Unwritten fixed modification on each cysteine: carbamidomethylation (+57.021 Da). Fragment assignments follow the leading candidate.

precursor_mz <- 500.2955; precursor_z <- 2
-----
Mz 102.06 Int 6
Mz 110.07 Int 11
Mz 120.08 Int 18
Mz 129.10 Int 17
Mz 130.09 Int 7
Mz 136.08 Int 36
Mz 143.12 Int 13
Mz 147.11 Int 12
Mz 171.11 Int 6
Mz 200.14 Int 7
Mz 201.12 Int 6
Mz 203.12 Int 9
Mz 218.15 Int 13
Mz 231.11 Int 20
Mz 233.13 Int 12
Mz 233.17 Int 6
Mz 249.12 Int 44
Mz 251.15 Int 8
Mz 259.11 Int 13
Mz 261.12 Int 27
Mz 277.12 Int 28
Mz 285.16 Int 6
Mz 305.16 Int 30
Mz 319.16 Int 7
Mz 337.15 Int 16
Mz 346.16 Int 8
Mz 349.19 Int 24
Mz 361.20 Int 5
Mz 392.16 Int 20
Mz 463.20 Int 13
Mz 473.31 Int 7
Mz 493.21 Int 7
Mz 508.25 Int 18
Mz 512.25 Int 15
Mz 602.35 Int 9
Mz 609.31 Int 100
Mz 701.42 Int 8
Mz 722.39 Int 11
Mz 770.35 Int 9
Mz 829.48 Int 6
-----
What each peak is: 147.11 -> y1 +K; 319.16 -> y3 +N[+0.9840]G; 602.35 -> y6 +ALV; 829.48 -> y8 +NI; 171.11 -> b2 +GI; 285.16 -> b3 +N; 129.10 -> y1-H2O; 130.09 -> y1-NH3; 143.12 -> a2
Candidate sequences:
1. GINIALVN[+0.9840]GK (75%)
2. something else (25%)
Neutral mass: 998.576 Da

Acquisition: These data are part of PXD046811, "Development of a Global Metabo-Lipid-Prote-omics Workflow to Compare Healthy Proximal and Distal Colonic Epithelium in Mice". Sample origin: Mus musculus. Conditions of this sample: genotype: wild type; health: healthy. Proteolysis: trypsin. The peptide ions were fragmented by HCD; the mass spectrometer was Q Exactive HF-X.